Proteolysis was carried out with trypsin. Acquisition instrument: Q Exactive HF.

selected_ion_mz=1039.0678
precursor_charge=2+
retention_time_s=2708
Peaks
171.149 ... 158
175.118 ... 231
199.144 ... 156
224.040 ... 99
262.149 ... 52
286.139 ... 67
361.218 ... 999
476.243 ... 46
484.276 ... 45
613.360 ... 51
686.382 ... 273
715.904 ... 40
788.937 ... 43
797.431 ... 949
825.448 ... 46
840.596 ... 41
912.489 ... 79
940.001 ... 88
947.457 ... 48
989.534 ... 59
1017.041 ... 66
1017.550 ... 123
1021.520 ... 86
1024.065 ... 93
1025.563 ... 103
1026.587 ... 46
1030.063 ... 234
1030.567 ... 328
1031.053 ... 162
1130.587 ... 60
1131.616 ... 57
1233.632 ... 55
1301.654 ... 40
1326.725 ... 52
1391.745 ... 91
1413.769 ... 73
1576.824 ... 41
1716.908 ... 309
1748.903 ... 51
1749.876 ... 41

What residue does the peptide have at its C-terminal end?
R, arginine.

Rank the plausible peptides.
* VVIGDYSSTILSRPLDVSR, 99%

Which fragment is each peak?
ion	m/z
a2	171.15
y1	175.12
b2	199.14
y2	262.15
int IGD	286.14
y3	361.22
y4	476.24
b5	484.28
y6	686.38
y13 2+	715.90
y14 2+	797.43
y7-NH3	825.45
y8-NH3	912.49
y17 2+	940.00
y18 2+	989.53
y9-NH3	1025.56
parent-H2O 2+	1030.06
parent-H2O 2+ M+1	1030.57
y12-NH3	1326.73
b13	1391.75
y13-NH3	1413.77
y14-NH3	1576.82
b16	1716.91

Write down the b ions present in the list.
b2, b5, b13 and b16.

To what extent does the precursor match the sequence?
theoretical_mz=1039.0680; error=-0.2 ppm.